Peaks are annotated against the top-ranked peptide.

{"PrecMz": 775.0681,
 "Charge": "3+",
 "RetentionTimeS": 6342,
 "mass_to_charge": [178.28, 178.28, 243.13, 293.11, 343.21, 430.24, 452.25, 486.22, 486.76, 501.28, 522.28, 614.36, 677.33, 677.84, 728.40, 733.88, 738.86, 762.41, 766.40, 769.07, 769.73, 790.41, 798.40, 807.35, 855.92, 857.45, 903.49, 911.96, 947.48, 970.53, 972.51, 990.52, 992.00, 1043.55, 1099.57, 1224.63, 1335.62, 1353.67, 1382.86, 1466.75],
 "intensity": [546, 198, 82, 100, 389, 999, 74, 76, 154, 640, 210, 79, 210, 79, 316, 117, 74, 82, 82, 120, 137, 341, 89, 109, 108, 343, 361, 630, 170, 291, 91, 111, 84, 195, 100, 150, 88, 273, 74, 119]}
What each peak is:
y(3) +PAR	343.21
y(4) +S	430.24
y(5) +A	501.28
y(6) +L	614.36
y(7) +N	728.40
y(8) +E	857.45
y(9) +I	970.53
y(10) +E	1099.57
b(6)	677.33
b(7) +I	790.41
b(8) +I	903.49
b(8)²⁺	452.25
b(9) +S	990.52
b(11) +AY	1224.63
b(12) +E	1353.67
b(13) +I	1466.75
b(13)²⁺	733.88
b(14)²⁺ +E	798.40
b(16)²⁺ +NL	911.96
b(17)²⁺ +A	947.48
b(9)-H2O	972.51
b(9)-H2O²⁺	486.76
b(10)-H2O	1043.55
b(10)-H2O²⁺	522.28
a(7)	762.41
parent-H2O³⁺	769.07
EI internal	243.13
YE internal	293.11
EIEN internal	486.22
Putative IDs:
#1 (pyro)-QHSLLDIISAYEIENLASPAR | 0.99
PTMs: cyclisation to pyroglutamate on the N-terminus
Molecular formula: C103H163N27O34
Theoretical neutral mass: 2322.1856 Da
Precursor error: -1.3 ppm
Bonds covered: 12 of 20
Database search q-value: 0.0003
Organism: Bacillus subtilis
Stretches of unproven order: Q1-D6, A10-Y11, P19-R21

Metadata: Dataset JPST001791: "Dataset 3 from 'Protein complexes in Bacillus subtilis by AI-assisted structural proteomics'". Derived from Bacillus subtilis subsp. subtilis str. 168. Experimental condition: strain: 168; material: cells, soluble proteome; treatment: in-cell crosslinking with DSSO; extract: crosslinked peptides enriched by cation exchange and size exclusion chromatography. Cleavage enzyme: trypsin. The instrument used was Orbitrap Fusion Lumos.